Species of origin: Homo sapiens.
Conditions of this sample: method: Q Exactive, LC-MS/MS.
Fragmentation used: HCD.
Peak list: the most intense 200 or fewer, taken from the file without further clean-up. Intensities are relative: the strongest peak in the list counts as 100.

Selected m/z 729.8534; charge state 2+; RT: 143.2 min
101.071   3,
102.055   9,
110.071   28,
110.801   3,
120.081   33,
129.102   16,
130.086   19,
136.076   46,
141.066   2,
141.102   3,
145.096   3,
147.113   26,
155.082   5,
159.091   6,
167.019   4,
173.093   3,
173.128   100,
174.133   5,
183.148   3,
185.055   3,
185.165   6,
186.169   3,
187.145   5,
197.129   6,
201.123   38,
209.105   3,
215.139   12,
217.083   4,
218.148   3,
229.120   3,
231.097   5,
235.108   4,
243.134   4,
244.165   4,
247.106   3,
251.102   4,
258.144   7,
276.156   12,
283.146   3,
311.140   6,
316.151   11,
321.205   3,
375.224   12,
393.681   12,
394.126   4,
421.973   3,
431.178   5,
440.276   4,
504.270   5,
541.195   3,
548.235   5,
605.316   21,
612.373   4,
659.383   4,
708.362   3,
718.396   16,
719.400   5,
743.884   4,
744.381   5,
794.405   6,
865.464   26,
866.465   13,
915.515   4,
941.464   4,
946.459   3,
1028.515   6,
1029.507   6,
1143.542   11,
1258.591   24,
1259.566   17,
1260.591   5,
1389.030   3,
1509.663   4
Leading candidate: SLDDYFITEVEK (99%)
Theoretical neutral mass: 1457.6926 Da
Precursor error: -0.2 ppm
Cleavages seen: 10 of 11
Protein: YLP motif-containing protein 1 (YLPM1, P49750)
Taxon: Homo sapiens
Residues the ladder does not order: S1-L2
Marked peaks:
102.055: E immonium
120.081: F immonium
129.102: y1-H2O
130.086: y1-NH3
136.076: Y immonium
147.113: y1
173.128: a2
174.133: a2 M+1
187.145: internal IT-CO
197.129: internal IT-H2O
201.123: b2
215.139: internal IT
229.120: internal LD
231.097: internal TE
258.144: y2-H2O
276.156: y2
283.146: internal YF-CO
311.140: internal YF
316.151: b3
375.224: y3
394.126: internal DDY
431.178: b4
504.270: y4
541.195: internal DDYF
605.316: y5
718.396: y6
719.400: y6 M+1
865.464: y7
866.465: y7 M+1
1028.515: y8
1143.542: y9
1258.591: y10